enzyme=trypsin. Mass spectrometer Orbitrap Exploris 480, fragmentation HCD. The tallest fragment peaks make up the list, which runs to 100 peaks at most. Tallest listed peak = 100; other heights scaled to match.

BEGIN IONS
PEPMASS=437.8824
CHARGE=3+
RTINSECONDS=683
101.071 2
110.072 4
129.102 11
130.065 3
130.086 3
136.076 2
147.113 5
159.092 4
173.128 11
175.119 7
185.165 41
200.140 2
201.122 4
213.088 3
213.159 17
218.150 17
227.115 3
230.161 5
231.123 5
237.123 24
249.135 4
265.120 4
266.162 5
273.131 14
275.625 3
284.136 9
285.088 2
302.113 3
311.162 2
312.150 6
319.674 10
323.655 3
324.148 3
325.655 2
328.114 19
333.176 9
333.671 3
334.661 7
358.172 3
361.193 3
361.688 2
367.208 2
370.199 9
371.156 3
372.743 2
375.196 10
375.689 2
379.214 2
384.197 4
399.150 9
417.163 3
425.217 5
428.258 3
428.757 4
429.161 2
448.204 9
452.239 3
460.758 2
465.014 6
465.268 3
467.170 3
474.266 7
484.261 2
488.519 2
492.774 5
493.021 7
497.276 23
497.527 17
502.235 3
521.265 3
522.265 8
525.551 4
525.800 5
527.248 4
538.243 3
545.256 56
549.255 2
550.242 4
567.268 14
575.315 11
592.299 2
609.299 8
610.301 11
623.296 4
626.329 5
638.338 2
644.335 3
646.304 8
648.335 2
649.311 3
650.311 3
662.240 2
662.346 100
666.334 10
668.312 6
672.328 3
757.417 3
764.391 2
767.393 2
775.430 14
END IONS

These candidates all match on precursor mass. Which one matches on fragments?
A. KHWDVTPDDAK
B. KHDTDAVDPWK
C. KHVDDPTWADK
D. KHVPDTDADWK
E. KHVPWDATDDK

KHWDVTPDDAK, candidate A.

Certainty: confident
Fragment matches: {"147.11": "y1", "218.15": "y2", "333.18": "y3", "448.20": "y4", "545.26": "y5", "273.13": "y5++", "646.30": "y6", "323.66": "y6++", "266.16": "b2", "452.24": "b3", "567.27": "b4", "284.14": "b4++", "666.33": "b5", "333.67": "b5++", "384.20": "b6++", "129.10": "y1-H2O", "130.09": "y1-NH3", "200.14": "y2-H2O", "201.12": "y2-NH3", "527.25": "y5-H2O", "249.14": "b2-NH3", "549.26": "b4-H2O", "550.24": "b4-NH3", "275.63": "b4-NH3++", "649.31": "b5-NH3", "638.34": "a5", "328.11": "internal-PDD", "399.15": "internal-PDDA", "429.16": "internal-TPDD", "538.24": "internal-HWDV", "110.07": "imm H", "159.09": "imm W"}
Apparently also in the isolation window: VLSTVAER (2+), giving y1 175.12, b2 213.16, y3 375.20, y4 474.27, y5 575.32, y6 662.35, y7 775.43